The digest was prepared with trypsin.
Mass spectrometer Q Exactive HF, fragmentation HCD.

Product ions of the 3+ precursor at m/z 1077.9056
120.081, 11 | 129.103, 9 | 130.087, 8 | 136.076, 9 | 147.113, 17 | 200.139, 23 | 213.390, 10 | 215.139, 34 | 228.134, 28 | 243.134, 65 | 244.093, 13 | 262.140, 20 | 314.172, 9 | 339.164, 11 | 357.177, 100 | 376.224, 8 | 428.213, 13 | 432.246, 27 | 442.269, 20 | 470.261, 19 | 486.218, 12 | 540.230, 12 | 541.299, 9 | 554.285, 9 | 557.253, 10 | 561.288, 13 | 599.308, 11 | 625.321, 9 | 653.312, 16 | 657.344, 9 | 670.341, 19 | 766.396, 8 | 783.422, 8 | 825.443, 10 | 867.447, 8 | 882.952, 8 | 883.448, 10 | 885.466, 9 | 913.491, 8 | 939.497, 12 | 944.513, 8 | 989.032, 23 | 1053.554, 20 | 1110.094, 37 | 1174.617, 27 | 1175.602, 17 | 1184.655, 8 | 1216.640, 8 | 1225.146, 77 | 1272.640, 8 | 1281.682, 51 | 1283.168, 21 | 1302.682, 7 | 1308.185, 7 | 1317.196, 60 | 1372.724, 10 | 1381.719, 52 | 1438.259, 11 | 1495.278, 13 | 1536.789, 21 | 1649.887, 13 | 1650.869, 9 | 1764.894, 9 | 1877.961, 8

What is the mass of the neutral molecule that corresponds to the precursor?
By the relation M = (m/z − 1.00728) × 3, M is 3230.695 Da.

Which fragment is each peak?
147.113 [y1 +K], 262.140 [y2 +D], 432.246 [y4 +GI], 561.288 [y5 +E], 944.513 [y8 +RNI], 1302.682 [y11 +NML], 1536.789 [y13 +SF], 1649.887 [y14 +I], 825.443 [y14^2], 1764.894 [y15 +D], 882.952 [y15^2], 1877.961 [y16 +L], 939.497 [y16^2], 989.032 [y17^2 +V], 1053.554 [y18^2 +E], 1110.094 [y19^2 +L], 1174.617 [y20^2 +E], 1225.146 [y21^2 +T], 1281.682 [y22^2 +L], 1317.196 [y23^2 +A], 1381.719 [y24^2 +E], 1438.259 [y25^2 +L], 1495.278 [y26^2 +N], 243.134 [b2 +IE], 357.177 [b3 +N], 470.261 [b4 +L], 599.308 [b5 +E], 670.341 [b6 +A], 783.422 [b7 +L], 129.103 [y1-H2O], 130.087 [y1-NH3], 657.344 [y6-NH3], 1216.640 [y21-NH3^2], 1308.185 [y23-H2O^2], 1372.724 [y24-H2O^2], 339.164 [b3-H2O], 653.312 [b6-NH3], 766.396 [b7-NH3], 867.447 [b8-NH3], 215.139 [a2], 442.269 [a4], 200.139 [int NL-CO], 228.134 [int NL], 244.093 [int EN], 314.172 [int LEA], 428.213 [int NLEA], 486.218 [int ENLE], 120.081 [immonium F], 883.448 [y15^2 M+1]

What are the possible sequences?
IENLEALTELEVLDISFNMLRNIEGIDK
Confidence: 0.99

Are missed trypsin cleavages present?
Cleavage did not occur after R21; the total is 1.

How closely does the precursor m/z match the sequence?
The theoretical m/z is 1077.8988, which gives an error of +6.3 ppm.

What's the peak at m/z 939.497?
The signal at m/z 939.497 is annotated y16^2: the last 16 residues (LDISFNMLRNIEGIDK), charge 2+.